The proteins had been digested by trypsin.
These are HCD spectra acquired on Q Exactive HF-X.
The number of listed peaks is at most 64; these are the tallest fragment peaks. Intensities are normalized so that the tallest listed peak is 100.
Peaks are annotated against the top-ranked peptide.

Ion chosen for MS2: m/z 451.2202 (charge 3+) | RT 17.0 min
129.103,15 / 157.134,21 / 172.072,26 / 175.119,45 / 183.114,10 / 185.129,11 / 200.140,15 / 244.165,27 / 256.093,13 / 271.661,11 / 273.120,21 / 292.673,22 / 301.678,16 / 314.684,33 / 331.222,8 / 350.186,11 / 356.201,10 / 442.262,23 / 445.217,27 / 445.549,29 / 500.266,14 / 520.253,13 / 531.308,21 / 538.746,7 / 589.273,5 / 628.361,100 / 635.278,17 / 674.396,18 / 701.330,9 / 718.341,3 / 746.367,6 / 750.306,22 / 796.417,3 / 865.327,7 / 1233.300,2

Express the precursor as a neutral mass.
1350.639 Da [(m/z − 1.00728) × 3].

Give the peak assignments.
y1 175.119
p-17^3 445.549
y3^2 244.165
p-18^3 445.217
b6 750.306
y4-18^2 292.673
b5 635.278
y4^2 301.678
b4 520.253
y5-18^2 350.186
y2 331.222
b7 865.327
y8-18^2 538.746
b9^2 589.273

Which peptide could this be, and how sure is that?
1) TRFDDDDRRR 99%

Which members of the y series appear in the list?
y1, y2, y3 and y4.

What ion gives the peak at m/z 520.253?
At m/z 520.253: b4, corresponding to the first 4 residues (TRFD), charge 1+.

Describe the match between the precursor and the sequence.
Theory gives m/z 451.2202; the error is then -0.1 ppm.

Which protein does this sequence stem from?
Lupus La protein homolog (Ssb, P32067), residues 377 to 386.